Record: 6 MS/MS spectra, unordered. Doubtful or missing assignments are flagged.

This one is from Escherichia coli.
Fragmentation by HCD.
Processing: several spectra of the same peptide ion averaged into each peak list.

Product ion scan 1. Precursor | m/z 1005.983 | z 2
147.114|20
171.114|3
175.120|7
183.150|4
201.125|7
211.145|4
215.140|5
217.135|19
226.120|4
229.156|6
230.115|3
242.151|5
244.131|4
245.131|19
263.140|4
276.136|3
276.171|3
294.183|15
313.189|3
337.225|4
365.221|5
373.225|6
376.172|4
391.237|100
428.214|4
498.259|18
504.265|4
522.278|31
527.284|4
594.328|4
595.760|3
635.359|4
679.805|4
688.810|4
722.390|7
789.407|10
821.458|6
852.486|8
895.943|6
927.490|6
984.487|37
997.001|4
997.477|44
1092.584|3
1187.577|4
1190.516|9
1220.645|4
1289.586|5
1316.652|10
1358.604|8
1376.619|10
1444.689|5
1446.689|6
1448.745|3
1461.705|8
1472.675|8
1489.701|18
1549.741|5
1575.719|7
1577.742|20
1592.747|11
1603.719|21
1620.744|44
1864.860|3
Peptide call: (+43.01)-FQDEEVQRDVSIMPFK, very strong, 99%
Fragment assignments:
  391.237 y3
  997.477 precursor-NH3 2+
  1620.744 b13
  522.278 y4
  1603.719 b13-NH3
  147.114 y1
  245.131 internal IM
  217.135 internal IM-CO
  1489.701 b12
  294.183 y2
  1592.747 a13
  789.407 y13 2+
  1376.619 b11
  1190.516 b9
  1472.675 b12-NH3
  1461.705 a12
  1358.604 b11-H2O
  201.125 internal SI
  722.390 y6
  373.225 y3-H2O
  821.458 y7
  1289.586 b10
  688.810 b11 2+
  376.172 internal MPF
  504.265 y4-H2O
  1220.645 y10
  635.359 y5
  679.805 b11-H2O 2+
  1092.584 y9
  276.171 y2-H2O
  1864.860 b15
  595.760 b9 2+
  1448.745 y12

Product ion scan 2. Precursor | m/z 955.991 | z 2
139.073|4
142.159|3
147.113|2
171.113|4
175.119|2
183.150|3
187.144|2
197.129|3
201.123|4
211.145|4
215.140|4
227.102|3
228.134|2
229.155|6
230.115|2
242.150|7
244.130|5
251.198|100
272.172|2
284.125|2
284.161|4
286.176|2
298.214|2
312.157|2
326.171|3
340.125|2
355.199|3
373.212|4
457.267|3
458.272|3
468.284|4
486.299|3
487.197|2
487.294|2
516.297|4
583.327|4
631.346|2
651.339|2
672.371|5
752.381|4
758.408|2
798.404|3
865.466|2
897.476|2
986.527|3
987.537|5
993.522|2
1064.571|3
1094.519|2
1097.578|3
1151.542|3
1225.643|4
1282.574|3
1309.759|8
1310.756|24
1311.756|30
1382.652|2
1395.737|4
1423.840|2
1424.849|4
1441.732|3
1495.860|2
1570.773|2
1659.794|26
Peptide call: GLAVESEGATVVFLDEFK, strong, 85% or GLAVESEGAS(+14.02)VVFLDEFK, very weak, 5%
Fragment assignments (first sequence):
  242.150 b3
  1225.643 y11
  171.113 b2
  798.404 y6
  1097.578 y9
  1441.732 y13
  897.476 y7
  1570.773 y14
  147.113 y1
  651.339 y5

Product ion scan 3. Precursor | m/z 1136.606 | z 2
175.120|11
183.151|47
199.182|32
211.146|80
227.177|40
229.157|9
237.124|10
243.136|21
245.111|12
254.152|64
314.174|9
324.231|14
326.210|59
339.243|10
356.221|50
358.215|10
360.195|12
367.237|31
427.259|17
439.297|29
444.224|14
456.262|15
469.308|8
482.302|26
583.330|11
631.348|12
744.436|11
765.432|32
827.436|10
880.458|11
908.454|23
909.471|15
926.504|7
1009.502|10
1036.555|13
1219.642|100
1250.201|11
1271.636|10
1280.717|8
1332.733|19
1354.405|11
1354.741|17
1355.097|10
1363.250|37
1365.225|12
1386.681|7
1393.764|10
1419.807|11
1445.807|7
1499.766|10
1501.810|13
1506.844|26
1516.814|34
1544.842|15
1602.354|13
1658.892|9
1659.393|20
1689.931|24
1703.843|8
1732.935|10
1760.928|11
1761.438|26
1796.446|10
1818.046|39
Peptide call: EIGEITLPDHVFELIFMLR, weak, 60% or SVEFAVFAGPANDPKGRVAALR, very weak, 5%
Fragment assignments (first sequence):
  1516.814 y12
  243.136 b2
  175.120 y1
  1499.766 y12-NH3

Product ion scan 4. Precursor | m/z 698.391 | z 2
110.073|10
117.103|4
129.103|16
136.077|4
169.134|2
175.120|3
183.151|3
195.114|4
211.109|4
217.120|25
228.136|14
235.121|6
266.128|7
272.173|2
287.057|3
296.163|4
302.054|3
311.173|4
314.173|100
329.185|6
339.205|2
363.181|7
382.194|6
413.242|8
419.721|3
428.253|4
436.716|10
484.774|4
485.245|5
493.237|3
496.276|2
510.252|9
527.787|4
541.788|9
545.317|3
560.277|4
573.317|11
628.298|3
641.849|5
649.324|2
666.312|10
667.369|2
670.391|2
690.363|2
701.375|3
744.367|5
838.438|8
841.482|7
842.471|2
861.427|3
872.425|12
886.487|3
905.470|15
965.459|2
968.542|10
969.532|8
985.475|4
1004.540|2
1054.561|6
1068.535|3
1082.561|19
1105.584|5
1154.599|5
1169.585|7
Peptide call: IKADPDAKWVPR, strong, 90%
Fragment assignments:
  968.542 y8
  969.532 y8 isotope
  641.849 y11 2+
  1154.599 y10
  428.253 b4
  484.774 y8 2+
  175.120 y1
  272.173 y2

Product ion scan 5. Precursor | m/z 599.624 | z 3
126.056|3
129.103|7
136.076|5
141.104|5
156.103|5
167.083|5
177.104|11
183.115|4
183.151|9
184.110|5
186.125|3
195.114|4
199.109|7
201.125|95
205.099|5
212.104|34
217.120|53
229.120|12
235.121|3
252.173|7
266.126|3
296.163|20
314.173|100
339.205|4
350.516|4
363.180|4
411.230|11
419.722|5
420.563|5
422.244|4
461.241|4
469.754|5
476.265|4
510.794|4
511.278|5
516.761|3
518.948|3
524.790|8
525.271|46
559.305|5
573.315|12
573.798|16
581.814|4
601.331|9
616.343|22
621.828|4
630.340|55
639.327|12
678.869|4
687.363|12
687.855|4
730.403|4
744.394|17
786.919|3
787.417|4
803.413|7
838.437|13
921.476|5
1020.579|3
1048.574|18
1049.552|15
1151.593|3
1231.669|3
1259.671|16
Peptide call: GFAADGQSQNNYLNGLK, weak, 60%
Fragment assignments:
  411.230 y7 2+
  177.104 a2
  129.103 y1-H2O
  205.099 b2
  136.076 immonium Y

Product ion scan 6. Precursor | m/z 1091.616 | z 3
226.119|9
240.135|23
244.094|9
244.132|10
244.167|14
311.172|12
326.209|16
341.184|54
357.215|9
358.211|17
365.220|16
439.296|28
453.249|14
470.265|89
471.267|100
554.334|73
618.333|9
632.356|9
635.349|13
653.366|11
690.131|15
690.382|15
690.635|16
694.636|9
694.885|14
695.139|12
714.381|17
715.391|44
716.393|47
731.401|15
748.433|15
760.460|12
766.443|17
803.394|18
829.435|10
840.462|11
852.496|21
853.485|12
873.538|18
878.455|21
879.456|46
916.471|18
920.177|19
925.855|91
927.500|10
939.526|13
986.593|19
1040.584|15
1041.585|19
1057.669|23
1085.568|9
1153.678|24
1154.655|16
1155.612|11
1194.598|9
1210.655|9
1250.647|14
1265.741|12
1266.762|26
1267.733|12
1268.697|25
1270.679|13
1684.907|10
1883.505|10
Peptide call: (+238.23)-NAPAAIGPYVQGVDLGNMIITSGQIPVNPK, strong, 90%
Fragment assignments:
  470.265 y9 2+
  554.334 y5
  341.184 y3-NH3
  1266.762 y12
  1153.678 y11
  240.135 internal APA
  852.496 y8
  1041.585 y10 isotope
  358.211 y3
  1040.584 y10
  690.382 y13-H2O 2+
  244.167 y2
  939.526 y9
  853.485 y8 isotope
  311.172 internal PVN